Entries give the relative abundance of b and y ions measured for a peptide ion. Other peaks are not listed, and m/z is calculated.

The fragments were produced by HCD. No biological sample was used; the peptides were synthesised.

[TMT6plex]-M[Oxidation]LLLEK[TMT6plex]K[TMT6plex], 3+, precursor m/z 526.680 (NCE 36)
367.270 91 y2++
376.276 45 y1
377.206 31 b1
431.792 35 y3++
488.334 64 y4++
490.290 11 b2
544.876 64 y5++
601.418 100 y6++
603.374 11 b3
716.458 4 b4
733.534 8 y2
845.500 5 b5
862.576 10 y3
975.660 11 y4
1088.744 4 y5

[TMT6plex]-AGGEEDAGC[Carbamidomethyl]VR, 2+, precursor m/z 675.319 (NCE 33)
175.119 21 y1
274.187 3 y2
301.207 16 b1
358.229 4 b2
415.250 2 b3
491.239 3 y4
544.293 10 b4
562.277 100 y5
673.335 12 b5
677.304 10 y6
788.362 80 b6
806.346 7 y7
859.399 10 b7
916.421 8 b8
992.410 3 y9
1049.432 12 y10
1076.452 9 b9
1175.520 5 b10

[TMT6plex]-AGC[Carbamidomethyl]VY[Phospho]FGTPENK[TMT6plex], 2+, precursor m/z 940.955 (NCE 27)
301.207 36 b1
358.229 20 b2
376.276 35 y1
490.319 45 y2
518.259 21 b3
617.328 23 b4
716.414 100 y4
817.462 11 y5
860.357 19 b5
874.483 30 y6
1007.426 18 b6
1021.552 17 y7
1064.447 7 b7
1165.495 26 b8
1264.581 11 y8
1363.650 5 y9
1391.590 15 b10
1505.633 8 b11
1523.680 7 y10
1580.702 11 y11

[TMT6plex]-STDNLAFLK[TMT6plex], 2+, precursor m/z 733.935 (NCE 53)
317.202 39 b1
376.276 30 y1
418.250 14 b2
489.360 10 y2
533.277 100 b3
636.428 4 y3
647.320 56 b4
707.465 2 y4
760.404 13 b5
831.441 6 b6